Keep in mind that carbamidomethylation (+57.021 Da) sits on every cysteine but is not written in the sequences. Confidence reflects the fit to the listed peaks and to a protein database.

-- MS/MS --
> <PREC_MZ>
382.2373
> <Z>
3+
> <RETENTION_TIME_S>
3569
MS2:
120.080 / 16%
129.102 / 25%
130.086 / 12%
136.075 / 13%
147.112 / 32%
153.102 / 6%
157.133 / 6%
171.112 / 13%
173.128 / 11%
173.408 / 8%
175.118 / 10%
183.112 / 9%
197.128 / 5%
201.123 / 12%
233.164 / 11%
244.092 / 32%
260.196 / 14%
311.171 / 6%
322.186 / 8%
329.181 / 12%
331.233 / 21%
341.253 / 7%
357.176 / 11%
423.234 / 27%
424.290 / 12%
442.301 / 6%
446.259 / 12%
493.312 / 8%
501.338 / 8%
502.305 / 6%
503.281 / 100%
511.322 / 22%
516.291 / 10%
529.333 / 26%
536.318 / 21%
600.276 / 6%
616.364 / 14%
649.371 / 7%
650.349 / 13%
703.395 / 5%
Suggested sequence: KVLTSLGDAIK (firm, 99%)
PTMs: none | Elemental formula: C51H93N13O16 | Theoretical neutral mass: 1143.6863 Da | Matched intensity: 67% | Bond coverage: 8 of 10 | Order not shown by the fragments: K1-L3
Assigned peaks: 147.112 (y1) | 260.196 (y2) | 331.233 (y3) | 446.259 (y4) | 503.281 (y5) | 616.364 (y6) | 703.395 (y7) | 341.253 (b3) | 442.301 (b4) | 529.333 (b5) | 129.102 (y1-H2O) | 130.086 (y1-NH3) | 424.290 (b4-H2O) | 511.322 (b5-H2O) | 501.338 (a5) | 171.112 (internal LG) | 173.128 (internal SL-CO) | 183.112 (internal SL-H2O) | 201.123 (internal SL) | 244.092 (internal GDA) | 357.176 (internal LGDA)

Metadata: Sample source (organism): Homo sapiens. The peptides come from proteins digested with trypsin. Instrument: Orbitrap Fusion; fragmentation: HCD.